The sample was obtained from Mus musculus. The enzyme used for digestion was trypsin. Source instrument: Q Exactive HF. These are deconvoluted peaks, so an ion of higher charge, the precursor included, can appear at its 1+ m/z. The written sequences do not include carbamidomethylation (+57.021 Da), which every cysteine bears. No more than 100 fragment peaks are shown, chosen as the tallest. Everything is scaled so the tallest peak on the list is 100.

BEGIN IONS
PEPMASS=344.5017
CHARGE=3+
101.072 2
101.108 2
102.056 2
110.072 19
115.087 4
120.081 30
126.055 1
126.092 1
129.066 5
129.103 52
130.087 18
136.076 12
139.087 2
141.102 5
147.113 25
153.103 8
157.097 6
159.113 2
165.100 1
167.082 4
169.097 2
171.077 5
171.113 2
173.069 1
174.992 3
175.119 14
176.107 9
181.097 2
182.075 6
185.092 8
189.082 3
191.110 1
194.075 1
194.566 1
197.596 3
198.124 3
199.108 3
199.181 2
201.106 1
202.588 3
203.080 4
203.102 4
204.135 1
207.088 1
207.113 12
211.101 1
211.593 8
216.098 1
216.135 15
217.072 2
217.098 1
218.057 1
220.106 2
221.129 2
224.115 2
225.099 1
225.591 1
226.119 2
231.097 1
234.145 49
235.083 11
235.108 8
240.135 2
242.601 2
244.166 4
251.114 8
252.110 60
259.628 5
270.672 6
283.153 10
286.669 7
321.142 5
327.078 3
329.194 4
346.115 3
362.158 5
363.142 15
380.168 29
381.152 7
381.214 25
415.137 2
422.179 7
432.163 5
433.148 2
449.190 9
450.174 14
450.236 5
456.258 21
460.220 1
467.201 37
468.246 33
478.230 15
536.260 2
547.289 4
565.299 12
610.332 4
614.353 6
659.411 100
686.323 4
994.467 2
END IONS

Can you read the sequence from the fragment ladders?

At charge 3+, a precursor m/z of 344.5017 gives a neutral mass of 1030.483 Da.

The y ladder begins at 19.018 (water plus a proton) and is read from the C-terminus:
y1 147.113: +128.095 = K
y2 234.145: +87.032 = S
y3 381.214: +147.069 = F
y4 468.246: +87.032 = S
y5 565.299: +97.053 = P
Interval from the last y ion to the full peptide (MH+): 466.19 = a gap (residues unknown)

From a start of one proton (1.007), the b ions read from the N-terminal end:
b2 252.110: +251.103 = perhaps H + N (order unknown)
b3 380.168: +128.058 = Q
b4 467.201: +87.033 = S

Result: [251.103 Da]QSPSFSK, incomplete where a mass is shown.

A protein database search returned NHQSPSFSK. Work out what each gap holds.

251.103 Da is NH, whose residues add up to 251.102.
Its calculated mass is 1030.483 Da, and the precursor gives 1030.483.

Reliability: 0.99
Annotated peaks: [(147.11, "y1 +K"), (234.15, "y2 +S"), (381.21, "y3 +F"), (191.11, "y3^2"), (468.25, "y4 +S"), (565.30, "y5 +P"), (283.15, "y5^2"), (252.11, "b2 +NH"), (380.17, "b3 +Q"), (467.20, "b4 +S"), (129.10, "y1-18"), (130.09, "y1-17"), (216.14, "y2-18"), (450.24, "y4-18"), (547.29, "y5-18"), (235.08, "b2-17"), (362.16, "b3-18"), (363.14, "b3-17"), (182.08, "b3-17^2"), (449.19, "b4-18"), (450.17, "b4-17"), (225.10, "b4-18^2"), (225.59, "b4-17^2"), (224.12, "a2"), (157.10, "internal SP-28"), (167.08, "internal SP-18"), (185.09, "internal SP"), (207.11, "internal SF-28"), (216.10, "internal QS"), (217.10, "internal SF-18"), (235.11, "internal SF"), (101.07, "immonium Q"), (101.11, "immonium K"), (110.07, "immonium H"), (120.08, "immonium F")]